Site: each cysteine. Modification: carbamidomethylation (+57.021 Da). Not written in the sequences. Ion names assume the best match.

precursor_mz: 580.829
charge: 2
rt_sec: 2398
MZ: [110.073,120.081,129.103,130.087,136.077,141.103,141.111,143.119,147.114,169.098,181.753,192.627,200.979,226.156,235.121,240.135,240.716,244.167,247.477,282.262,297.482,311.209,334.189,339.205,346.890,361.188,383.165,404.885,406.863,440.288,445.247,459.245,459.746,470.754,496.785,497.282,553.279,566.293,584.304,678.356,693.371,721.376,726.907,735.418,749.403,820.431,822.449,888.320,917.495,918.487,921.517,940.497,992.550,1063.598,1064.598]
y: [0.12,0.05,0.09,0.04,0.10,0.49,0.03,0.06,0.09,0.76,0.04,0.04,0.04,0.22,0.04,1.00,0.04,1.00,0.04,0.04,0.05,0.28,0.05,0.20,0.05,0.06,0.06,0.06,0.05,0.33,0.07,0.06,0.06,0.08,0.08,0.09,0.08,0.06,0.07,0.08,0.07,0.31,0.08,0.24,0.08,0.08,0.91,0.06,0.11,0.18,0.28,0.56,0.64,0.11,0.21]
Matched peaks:
ion	m/z
y1	147.114
y2	244.167
y4	440.288
y7	735.418
y8	822.449
y9	921.517
y10	992.550
y10^2	496.785
y11	1063.598
b2	169.098
b3	240.135
b4	339.205
b7	584.304
b8	721.376
b8^2	361.188
b10	917.495
b10^2	459.245
y1-H2O	129.103
y1-NH3	130.087
y2-H2O	226.156
b7-H2O	566.293
a2	141.103
a4	311.209
a8	693.371
int. HP	235.121
int. HPV	334.189
immonium H	110.073
b10^2 M+1	459.746
y10^2 M+1	497.282
Top hit: PAAVSSAHPVPK
Chance of being right: 99%
Chemical formula: C52H85N15O15
Monoisotopic mass: 1159.6350 Da
Intensity explained: 77%
Protein: Methionine aminopeptidase 1D, mitochondrial (METAP1D, Q6UB28)
Protein positions: 55-66

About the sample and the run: Sample organism: Homo sapiens. Fragmentation mode: HCD.